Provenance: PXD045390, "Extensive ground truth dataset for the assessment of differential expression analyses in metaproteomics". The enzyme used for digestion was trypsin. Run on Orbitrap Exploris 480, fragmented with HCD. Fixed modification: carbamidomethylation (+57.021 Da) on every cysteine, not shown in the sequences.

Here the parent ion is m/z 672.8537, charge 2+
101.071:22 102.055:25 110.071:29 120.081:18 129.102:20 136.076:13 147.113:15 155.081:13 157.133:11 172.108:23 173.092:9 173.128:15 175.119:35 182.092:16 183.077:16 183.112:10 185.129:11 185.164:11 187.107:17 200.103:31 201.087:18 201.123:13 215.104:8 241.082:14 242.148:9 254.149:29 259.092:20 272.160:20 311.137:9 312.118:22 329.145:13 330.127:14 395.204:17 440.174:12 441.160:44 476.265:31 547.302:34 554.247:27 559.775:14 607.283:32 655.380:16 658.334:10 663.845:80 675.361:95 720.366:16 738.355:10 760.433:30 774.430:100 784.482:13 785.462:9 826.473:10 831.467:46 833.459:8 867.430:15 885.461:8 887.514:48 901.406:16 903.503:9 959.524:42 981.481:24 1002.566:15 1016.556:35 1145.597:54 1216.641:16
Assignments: 175.12 [y1 +R] | 476.27 [y4 +GLM] | 547.30 [y5 +A] | 675.36 [y6 +Q] | 774.43 [y7 +V] | 887.51 [y8 +L] | 1016.56 [y9 +E] | 1145.60 [y10 +E] | 1216.64 [y11 +A] | 200.10 [b2 +QA] | 329.15 [b3 +E] | 658.33 [y6-NH3] | 182.09 [b2-H2O] | 183.08 [b2-NH3] | 311.14 [b3-H2O] | 312.12 [b3-NH3] | 440.17 [b4-H2O] | 441.16 [b4-NH3] | 554.25 [b5-NH3] | 101.07 [a1] | 172.11 [a2] | 663.85 [parent-H2O²⁺] | 173.09 [int AE-CO] | 201.09 [int AE] | 241.08 [int EE-H2O] | 242.15 [int AGL] | 259.09 [int EE] | 330.13 [int AEE] | 102.06 [immonium E]
First choice: QAEELVQAGLMR, 99%
Modified residues: none | Monoisotopic mass: 1343.6867 Da | Bond coverage: 9 of 11 | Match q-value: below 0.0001